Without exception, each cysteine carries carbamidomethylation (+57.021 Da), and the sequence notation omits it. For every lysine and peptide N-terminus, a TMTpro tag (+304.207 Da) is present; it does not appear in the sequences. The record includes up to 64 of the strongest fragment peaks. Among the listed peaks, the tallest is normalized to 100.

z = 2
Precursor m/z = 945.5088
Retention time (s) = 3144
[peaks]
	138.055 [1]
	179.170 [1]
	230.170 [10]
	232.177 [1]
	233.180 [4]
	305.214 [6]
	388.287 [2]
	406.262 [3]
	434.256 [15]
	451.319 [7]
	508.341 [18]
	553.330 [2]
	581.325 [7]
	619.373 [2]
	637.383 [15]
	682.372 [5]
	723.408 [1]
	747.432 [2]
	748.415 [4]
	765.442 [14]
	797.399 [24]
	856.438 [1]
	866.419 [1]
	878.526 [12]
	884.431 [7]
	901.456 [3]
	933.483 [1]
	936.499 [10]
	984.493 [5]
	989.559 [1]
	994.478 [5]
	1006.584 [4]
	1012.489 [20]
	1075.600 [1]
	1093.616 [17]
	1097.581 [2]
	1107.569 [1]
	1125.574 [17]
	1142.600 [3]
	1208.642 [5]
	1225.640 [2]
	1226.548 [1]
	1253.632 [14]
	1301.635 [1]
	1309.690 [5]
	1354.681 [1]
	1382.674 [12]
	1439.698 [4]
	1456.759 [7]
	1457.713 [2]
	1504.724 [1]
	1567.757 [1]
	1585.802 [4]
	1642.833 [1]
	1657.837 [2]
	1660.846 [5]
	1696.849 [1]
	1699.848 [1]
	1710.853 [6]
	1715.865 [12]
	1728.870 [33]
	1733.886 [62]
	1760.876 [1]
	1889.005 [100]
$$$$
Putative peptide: EFTDSQLQEGK, probability 99%
Mods: only the fixed ones | Chemical formula: C70[13C]14H134N16[15N]4O28 | Calculated mass: 1889.0028 Da | Error: +0.2 ppm | Intensity explained: 51% | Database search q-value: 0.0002 | From protein: Transgelin (Tagln, P31232) | Location: 162-172 | Organism: Rattus norvegicus | Neutral mass: 1889.003 Da | Order taken from the database: none
Assignments: 305.214 = intact tag; 406.262 = a1; 434.256 = b1; 451.319 = y1; 508.341 = y2; 553.330 = a2; 581.325 = b2; 619.373 = y3-18; 637.383 = y3; 682.372 = b3; 747.432 = y4-18; 748.415 = y4-17; 765.442 = y4; 797.399 = b4; 856.438 = a5; 866.419 = b5-18; 878.526 = y5; 884.431 = b5; 936.499 = p-18^2; 984.493 = a6; 989.559 = y6-17; 994.478 = b6-18; 1006.584 = y6; 1012.489 = b6; 1075.600 = y7-18; 1093.616 = y7; 1097.581 = a7; 1107.569 = b7-18; 1125.574 = b7; 1208.642 = y8; 1225.640 = a8; 1253.632 = b8; 1309.690 = y9; 1354.681 = a9; 1382.674 = b9; 1439.698 = b10; 1456.759 = y10

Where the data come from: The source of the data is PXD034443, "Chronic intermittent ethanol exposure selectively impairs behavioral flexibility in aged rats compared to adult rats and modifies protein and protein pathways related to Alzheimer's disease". Source organism: Rattus norvegicus. Sample details: material: hippocampus; time: young adult (8 weeks old at start); tmt mix: ethanol gavage and water gavage rats; fraction: 17. Enzymatic digestion was performed using trypsin. Which instrument? Q Exactive HF.